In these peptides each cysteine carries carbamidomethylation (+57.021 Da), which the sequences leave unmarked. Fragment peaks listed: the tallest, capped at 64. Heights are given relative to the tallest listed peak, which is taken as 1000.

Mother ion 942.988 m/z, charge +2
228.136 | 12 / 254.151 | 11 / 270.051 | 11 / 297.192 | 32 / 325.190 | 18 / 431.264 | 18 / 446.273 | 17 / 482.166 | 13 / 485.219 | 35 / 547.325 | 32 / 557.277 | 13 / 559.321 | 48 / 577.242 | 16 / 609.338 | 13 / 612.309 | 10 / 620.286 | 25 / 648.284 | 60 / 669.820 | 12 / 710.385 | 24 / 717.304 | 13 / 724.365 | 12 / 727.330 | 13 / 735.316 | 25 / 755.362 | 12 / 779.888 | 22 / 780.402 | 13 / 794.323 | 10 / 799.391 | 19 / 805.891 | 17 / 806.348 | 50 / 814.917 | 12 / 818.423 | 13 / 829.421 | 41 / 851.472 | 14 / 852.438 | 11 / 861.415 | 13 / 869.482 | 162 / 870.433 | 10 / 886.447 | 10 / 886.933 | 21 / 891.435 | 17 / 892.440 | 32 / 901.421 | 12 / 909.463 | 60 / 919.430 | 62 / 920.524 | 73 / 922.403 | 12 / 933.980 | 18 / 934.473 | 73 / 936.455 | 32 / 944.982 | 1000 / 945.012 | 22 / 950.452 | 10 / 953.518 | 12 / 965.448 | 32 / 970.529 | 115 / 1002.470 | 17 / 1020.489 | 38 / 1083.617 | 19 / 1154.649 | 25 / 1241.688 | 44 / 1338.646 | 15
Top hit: INVNGNDTHPIYTWLK
Match confidence: 99%
Intensity explained: 16%
Annotated peaks:
920.524: y7
934.473: parent-17^2+
829.421: y14^2+
965.448: b9
547.325: y4
710.385: y5
779.888: y13^2+
933.980: parent-18^2+
446.273: y3
1338.646: b12
727.330: b7
861.415: b15-17^2+
228.136: b2
669.820: b12^2+
886.447: y15^2+
612.309: b6

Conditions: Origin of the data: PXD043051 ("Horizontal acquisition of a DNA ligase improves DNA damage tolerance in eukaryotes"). Species sampled: Adineta vaga. Sample details: material: whole animal soluble protein extract. Protein digestion was performed with trypsin. Spectrometer: timsTOF Pro.